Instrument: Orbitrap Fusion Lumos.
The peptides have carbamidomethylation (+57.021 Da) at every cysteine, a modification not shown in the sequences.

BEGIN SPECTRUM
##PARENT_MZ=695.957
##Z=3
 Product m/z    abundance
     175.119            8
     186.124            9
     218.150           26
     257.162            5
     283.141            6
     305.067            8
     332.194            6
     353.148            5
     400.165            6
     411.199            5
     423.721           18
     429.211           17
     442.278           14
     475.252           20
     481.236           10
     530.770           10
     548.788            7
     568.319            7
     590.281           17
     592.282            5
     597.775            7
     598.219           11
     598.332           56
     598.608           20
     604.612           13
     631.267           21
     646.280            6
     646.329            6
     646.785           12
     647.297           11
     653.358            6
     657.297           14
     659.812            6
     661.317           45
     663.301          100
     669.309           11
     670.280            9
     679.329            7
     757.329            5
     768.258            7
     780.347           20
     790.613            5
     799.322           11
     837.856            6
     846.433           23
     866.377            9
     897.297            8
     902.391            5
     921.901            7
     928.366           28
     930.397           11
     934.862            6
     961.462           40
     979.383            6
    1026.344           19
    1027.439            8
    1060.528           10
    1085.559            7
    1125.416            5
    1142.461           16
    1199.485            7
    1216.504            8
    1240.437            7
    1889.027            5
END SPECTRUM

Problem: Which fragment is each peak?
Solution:
| m/z | ion |
|---|---|
| 186.124 | b2 |
| 218.150 | y2 |
| 257.162 | b3 |
| 400.165 | b9-H3PO4^2+ |
| 411.199 | b5-H2O |
| 423.721 | y9^2+ |
| 429.211 | b5 |
| 475.252 | y5 |
| 481.236 | y10^2+ |
| 530.770 | y11^2+ |
| 590.281 | y6 |
| 659.812 | y13^2+ |
| 661.317 | y7 |
| 663.301 | precursor-H3PO4^3+ |
| 670.280 | b8-H3PO4 |
| 757.329 | b16-H3PO4^2+ |
| 768.258 | b8 |
| 780.347 | y16-H3PO4^2+ |
| 799.322 | b9-H3PO4 |
| 837.856 | y17-H3PO4^2+ |
| 846.433 | y9 |
| 866.377 | y18-H3PO4^2+ |
| 897.297 | b9 |
| 928.366 | b10-H3PO4 |
| 930.397 | y20-H3PO4^2+ |
| 934.862 | b19^2+ |
| 961.462 | y10 |
| 979.383 | y20^2+ |
| 1026.344 | b10 |
| 1027.439 | b11-H3PO4 |
| 1060.528 | y11 |
| 1125.416 | b11 |
| 1142.461 | b12-H3PO4 |
| 1199.485 | b13-H3PO4 |
| 1240.437 | b12 |

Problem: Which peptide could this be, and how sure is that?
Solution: KGAGDGS[Phospho]DEEVDGKADGAEAK
Conf.: 0.99

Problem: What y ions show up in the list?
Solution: y2, y5, y6, y7, y9, y10, y11, y13 and y20.

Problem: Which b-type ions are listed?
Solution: b2, b3, b5, b8, b9, b10, b11, b12 and b19.

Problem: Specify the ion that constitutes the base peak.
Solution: Peak at m/z 663.301, assigned precursor-H3PO4^3+: the whole peptide after loss of phosphoric acid.

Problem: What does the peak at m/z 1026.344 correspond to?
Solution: m/z 1026.344, ion b10, the first 10 residues (KGAGDGSDEE), charge 1+.